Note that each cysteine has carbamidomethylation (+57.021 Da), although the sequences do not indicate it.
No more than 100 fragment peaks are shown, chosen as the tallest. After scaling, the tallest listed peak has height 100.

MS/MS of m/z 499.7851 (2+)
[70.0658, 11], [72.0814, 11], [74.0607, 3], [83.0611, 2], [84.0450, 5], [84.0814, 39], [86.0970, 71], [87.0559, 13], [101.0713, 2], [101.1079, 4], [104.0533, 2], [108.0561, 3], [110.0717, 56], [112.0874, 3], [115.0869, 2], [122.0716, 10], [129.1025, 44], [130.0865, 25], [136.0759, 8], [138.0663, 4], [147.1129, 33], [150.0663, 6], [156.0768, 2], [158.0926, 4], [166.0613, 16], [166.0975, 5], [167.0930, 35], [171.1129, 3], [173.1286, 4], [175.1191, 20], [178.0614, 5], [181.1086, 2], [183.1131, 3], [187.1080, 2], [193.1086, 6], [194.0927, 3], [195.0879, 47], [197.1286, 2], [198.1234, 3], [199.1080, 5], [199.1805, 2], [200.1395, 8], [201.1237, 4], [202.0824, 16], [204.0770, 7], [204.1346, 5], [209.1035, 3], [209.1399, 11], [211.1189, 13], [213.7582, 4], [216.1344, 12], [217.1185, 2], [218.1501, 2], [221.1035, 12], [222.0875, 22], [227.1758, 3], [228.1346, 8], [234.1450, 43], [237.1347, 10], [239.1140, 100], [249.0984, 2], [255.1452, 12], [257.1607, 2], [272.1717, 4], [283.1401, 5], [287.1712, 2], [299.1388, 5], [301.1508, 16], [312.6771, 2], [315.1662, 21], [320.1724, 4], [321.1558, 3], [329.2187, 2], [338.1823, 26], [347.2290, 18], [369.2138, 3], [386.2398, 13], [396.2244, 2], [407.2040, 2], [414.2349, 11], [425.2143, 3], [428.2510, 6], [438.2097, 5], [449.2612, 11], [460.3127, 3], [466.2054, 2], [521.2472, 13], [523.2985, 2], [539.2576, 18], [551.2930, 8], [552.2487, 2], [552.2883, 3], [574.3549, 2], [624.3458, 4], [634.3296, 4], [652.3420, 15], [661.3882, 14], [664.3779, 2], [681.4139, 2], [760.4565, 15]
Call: THVSNILSK
ID confidence: 99%
Elemental formula: C43H75N13O14
Calculated monoisotopic mass: 997.5556 Da
Precursor mass error: +0.0 ppm
Bonds covered: 8 of 8
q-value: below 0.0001
Organism: Staphylococcus aureus
Precursor neutral mass: 997.556 Da
Interpreted peaks: 72.0814 immonium V; 74.0607 a1; 84.0814 immonium K-NH3; 86.0970 immonium L/I; 87.0559 immonium N; 101.1079 immonium K; 110.0717 immonium H; 129.1025 y1-H2O; 130.0865 y1-NH3; 147.1129 y1; 173.1286 LS-CO internal; 183.1131 LS-H2O internal; 187.1080 VS internal; 199.1805 IL-CO internal; 200.1395 NI-CO internal; 201.1237 LS internal; 202.0824 SN internal; 209.1399 HV-CO internal; 211.1189 a2; 216.1344 y2-H2O; 217.1185 y2-NH3; 221.1035 b2-H2O; 227.1758 IL internal; 228.1346 NI internal; 234.1450 y2; 237.1347 HV internal; 239.1140 b2; 283.1401 VSN-H2O internal; 301.1508 VSN internal; 315.1662 SNI internal; 320.1724 b3-H2O; 329.2187 y3-H2O; 338.1823 b3; 347.2290 y3; 407.2040 b4-H2O; 414.2349 VSNI internal; 425.2143 b4; 428.2510 SNIL internal; 438.2097 HVSN internal; 449.2612 y8²⁺; 460.3127 y4; 521.2472 b5-H2O; 539.2576 b5; 574.3549 y5; 624.3458 a6; 634.3296 b6-H2O; 652.3420 b6; 661.3882 y6; 760.4565 y7

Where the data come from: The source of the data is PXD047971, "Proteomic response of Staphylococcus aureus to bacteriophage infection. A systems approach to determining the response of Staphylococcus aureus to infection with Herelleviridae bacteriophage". This one is from Staphylococcus aureus. Sample conditions: strain: SA191REV (sequence type 239); material: cells; medium: LB. Digestion was done with trypsin. The peptides were measured on Q Exactive HF.